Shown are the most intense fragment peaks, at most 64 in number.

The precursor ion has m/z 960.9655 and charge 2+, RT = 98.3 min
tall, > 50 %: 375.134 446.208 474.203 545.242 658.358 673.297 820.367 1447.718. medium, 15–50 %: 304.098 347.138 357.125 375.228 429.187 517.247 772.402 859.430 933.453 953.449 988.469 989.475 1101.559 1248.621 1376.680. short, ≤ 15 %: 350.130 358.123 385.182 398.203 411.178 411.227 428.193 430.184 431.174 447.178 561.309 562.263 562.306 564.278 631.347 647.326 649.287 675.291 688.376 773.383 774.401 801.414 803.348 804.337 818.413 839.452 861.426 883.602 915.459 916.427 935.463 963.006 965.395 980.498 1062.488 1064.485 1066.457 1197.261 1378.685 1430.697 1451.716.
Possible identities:
1) N[+0.9840]GMAVAQFLESNPWVEK | 0.95
PTMs: deamidation on N1
Calculated mass: 1919.9087 Da
Error: +4.0 ppm
Explained intensity: 71%
Species: Homo sapiens
Stretches of unproven order: N1-M3, V15-K17
Interpreted peaks: 375.228 y3+; 561.309 y4+; 658.358 y5+; 772.402 y6+; 859.430 y7+; 988.469 y8+; 1101.559 y9+; 1248.621 y10+; 1376.680 y11+; 1447.718 y12+; 304.098 b3+; 375.134 b4+; 474.203 b5+; 545.242 b6+; 673.297 b7+; 820.367 b8+; 933.453 b9+; 1062.488 b10+; 1430.697 y12-NH3+; 357.125 b4-H2O+; 803.348 b8-NH3+; 916.427 b9-NH3+; 347.138 a4+; 446.208 a5+; 517.247 a6+; 989.475 y8+ iso1

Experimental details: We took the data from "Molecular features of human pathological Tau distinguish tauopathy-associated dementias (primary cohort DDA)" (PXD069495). Sample organism: Homo sapiens. The sample: material: cerebral cortex; clinical group: Alzheimer disease; extract: sarkosyl-insoluble fraction. Proteolytic enzyme: trypsin. MS used: timsTOF Pro.